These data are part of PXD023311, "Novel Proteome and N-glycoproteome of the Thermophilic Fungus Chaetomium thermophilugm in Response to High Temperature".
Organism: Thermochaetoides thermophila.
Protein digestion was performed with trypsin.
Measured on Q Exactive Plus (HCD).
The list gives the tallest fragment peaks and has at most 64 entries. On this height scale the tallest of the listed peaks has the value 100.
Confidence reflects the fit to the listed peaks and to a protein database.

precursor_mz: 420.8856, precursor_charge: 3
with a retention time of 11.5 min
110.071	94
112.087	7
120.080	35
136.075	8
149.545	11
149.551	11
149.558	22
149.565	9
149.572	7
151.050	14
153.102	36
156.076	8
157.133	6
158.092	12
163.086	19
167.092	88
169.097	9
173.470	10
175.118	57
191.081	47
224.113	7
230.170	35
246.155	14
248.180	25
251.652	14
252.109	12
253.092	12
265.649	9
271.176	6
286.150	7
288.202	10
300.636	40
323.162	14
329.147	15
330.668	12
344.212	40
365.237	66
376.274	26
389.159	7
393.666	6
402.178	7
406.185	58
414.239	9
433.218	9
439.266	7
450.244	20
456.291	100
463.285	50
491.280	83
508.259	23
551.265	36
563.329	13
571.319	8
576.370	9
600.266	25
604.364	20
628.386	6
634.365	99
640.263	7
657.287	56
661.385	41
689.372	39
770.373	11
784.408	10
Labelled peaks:
- imm. H, 110.071
- imm. R-NH3, 112.087
- imm. F, 120.080
- y1-NH3, 158.092
- y1, 175.118
- internal GH(cam)-CO, 224.113
- tag ion, 230.170
- y2, 246.155
- internal GH(cam), 252.109
- y4++, 300.636
- y5++, 329.147
- b2, 344.212
- y3-NH3, 389.159
- y3, 406.185
- a3, 463.285
- b3, 491.280
- a4, 576.370
- y4, 600.266
- b4, 604.364
- y5-NH3, 640.263
- y5, 657.287
- b5, 661.385
- y6, 770.373
Ranked matches: {"(tmt)-GGFLGH(cam)C(cam)AR": 0.90}
Molecular formula: C51[13C]4H86N17[15N]O14S
Theoretical neutral mass: 1259.6396 Da
Share of listed intensity explained: 45%
Backbone bonds with an ion: 7 of 8
Protein: Uncharacterized protein (CTHT_0003710, G0RZP6)
Position in protein: 23-31
Protein's organism: Chaetomium thermophilum